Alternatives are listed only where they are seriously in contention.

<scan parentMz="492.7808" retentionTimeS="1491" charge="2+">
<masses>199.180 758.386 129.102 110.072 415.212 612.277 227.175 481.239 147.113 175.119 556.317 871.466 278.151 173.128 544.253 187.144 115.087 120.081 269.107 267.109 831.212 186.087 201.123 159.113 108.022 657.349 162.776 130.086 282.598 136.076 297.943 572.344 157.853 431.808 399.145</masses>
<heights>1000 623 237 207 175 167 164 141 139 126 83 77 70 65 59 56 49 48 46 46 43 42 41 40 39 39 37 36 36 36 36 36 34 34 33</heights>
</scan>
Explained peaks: y1 +K = 147.113; y2 +M = 278.151; y3 +H = 415.212; y4 +E = 544.253; y6 +TL = 758.386; y7 +I = 871.466; b2 +II = 227.175; y1-H2O = 129.102; y1-NH3 = 130.086; a2 = 199.180; internal EH = 267.109; internal HM = 269.107; internal TLEH = 481.239; imm(H) = 110.072
Best candidate: IITLEHMK
Match probability: 99%
PTMs: none
Explained intensity: 73%
Backbone bonds with an ion: 6 of 7
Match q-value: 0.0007

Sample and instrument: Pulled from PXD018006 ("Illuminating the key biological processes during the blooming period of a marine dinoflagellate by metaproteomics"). Source organism: Prorocentrum donghaiense. Recorded for this sample: material: cells (field phytoplankton); setting: coastal sea, dinoflagellate bloom area; extract: tryptic peptides, high-pH reversed-phase fraction. Peptides were produced with trypsin as the protease. Instrument: Q Exactive HF; fragmentation: HCD.